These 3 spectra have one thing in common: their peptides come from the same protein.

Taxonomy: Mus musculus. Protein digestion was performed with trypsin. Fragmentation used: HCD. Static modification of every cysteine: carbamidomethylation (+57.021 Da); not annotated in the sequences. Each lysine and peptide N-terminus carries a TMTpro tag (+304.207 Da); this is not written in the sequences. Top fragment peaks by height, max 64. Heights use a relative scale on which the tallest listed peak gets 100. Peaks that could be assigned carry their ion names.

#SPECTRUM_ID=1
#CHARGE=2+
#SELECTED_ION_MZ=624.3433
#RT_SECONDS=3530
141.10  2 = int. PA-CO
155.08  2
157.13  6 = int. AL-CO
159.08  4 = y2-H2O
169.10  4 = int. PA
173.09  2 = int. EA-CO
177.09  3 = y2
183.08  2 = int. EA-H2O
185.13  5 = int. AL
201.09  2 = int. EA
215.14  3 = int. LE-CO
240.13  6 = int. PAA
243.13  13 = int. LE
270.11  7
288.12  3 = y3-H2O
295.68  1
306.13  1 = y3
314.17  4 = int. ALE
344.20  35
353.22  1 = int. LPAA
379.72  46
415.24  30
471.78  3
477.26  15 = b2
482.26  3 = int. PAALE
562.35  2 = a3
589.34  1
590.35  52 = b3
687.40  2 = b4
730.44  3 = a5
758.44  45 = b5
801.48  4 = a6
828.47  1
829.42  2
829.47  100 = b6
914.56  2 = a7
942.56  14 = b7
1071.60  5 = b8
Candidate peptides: {"GDLPAALEAS": "very high, 99%"}

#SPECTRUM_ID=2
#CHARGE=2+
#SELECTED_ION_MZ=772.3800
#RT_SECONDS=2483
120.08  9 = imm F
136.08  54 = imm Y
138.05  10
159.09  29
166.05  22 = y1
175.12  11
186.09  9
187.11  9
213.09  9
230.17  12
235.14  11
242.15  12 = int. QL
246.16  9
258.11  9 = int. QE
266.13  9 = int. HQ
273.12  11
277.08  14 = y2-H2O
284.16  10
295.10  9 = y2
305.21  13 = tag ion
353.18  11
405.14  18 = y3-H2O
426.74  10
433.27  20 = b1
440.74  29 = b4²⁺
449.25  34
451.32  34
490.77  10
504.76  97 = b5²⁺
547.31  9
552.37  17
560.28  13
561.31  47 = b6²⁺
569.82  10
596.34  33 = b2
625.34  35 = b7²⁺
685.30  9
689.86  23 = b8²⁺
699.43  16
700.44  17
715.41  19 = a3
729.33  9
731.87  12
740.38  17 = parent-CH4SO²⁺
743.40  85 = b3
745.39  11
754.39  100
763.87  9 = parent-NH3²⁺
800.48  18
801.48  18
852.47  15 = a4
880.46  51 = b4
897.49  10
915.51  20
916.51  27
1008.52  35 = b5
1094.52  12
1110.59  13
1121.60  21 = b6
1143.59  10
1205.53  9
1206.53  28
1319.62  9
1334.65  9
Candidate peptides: {"QYFHQLQEM(ox)": "very high, 99%"}

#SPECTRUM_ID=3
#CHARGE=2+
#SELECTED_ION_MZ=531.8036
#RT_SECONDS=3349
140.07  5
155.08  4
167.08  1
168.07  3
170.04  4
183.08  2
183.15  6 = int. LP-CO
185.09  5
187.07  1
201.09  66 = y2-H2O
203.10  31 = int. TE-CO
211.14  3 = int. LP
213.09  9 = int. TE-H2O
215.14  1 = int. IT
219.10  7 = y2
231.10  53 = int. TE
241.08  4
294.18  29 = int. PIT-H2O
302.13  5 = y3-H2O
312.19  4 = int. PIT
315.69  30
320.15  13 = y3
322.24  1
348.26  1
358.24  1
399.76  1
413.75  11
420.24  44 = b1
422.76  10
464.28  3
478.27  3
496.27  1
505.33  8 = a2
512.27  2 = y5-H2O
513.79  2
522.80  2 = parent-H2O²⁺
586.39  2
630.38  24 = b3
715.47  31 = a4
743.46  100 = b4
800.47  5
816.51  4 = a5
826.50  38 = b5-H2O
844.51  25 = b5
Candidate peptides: {"DLPITEA": "high, 90%"}

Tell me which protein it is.
Leucine-rich PPR motif-containing protein, mitochondrial (Lrpprc, Q6PB66).

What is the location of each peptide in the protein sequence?
DLPITEA (226-232), QYFHQLQEM (605-613), GDLPAALEAS (835-844).

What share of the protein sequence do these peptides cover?
The sequence coverage is 26 of 1392 residues, equal to 2%.